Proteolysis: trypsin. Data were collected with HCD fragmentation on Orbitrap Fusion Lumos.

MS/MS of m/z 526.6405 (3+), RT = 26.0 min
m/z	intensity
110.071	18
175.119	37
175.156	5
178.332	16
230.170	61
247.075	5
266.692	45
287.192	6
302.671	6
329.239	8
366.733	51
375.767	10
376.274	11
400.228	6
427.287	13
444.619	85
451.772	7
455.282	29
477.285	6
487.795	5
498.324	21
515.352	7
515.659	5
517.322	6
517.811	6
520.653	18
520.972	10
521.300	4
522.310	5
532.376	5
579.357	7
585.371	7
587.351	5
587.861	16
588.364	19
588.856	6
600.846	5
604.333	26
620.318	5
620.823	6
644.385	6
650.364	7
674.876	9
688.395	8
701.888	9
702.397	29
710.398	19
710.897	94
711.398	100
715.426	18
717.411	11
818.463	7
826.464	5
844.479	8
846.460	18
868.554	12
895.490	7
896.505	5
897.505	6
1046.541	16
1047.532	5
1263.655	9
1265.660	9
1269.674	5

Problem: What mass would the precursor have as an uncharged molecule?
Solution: Mass (neutral) 1576.900 Da, computed as (m/z − 1.00728) × 3.

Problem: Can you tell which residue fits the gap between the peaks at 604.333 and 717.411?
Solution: The residue mass of leucine or isoleucine (L/I) is 113.084, which matches the gap of 113.078.

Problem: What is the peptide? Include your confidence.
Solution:
* MDK[TMT6plex]LEAEK[TMT6plex]R | 0.95

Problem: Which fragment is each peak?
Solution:
| m/z | ion |
|---|---|
| 175.119 | y1 |
| 532.376 | y2 |
| 266.692 | y2^2+ |
| 366.733 | y4^2+ |
| 487.795 | y6^2+ |
| 444.619 | y7^3+ |
| 247.075 | b2 |
| 604.333 | b3 |
| 302.671 | b3^2+ |
| 717.411 | b4 |
| 846.460 | b5 |
| 1046.541 | b7 |
| 702.397 | b8^2+ |
| 515.352 | y2-17 |
| 644.385 | y3-17 |
| 715.426 | y4-17 |
| 844.479 | y5-17 |
| 818.463 | a5 |
| 520.972 | precursor-17^3+ |
| 230.170 | cleaved tag |